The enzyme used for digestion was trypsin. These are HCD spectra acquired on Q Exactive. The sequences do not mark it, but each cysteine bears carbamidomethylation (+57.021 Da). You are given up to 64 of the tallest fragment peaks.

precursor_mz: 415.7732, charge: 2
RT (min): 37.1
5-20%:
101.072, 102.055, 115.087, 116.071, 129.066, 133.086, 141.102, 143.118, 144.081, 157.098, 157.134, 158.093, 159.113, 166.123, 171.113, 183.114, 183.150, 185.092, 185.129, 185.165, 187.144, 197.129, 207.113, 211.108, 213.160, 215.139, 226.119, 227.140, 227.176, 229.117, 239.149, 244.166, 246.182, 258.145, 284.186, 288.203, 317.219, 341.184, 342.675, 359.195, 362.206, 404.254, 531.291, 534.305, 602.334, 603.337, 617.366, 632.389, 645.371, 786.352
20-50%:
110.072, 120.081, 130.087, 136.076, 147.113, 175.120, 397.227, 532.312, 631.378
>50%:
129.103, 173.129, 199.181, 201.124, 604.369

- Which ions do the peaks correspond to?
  [(129.103, "y1-18"), (130.087, "y1-17"), (147.113, "y1"), (199.181, "a2"), (227.176, "b2"), (246.182, "y2"), (317.219, "y3"), (404.254, "y4"), (604.369, "y6")]

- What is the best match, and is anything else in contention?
  - LITVSAVK [firm, 98%]

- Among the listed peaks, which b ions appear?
  b2.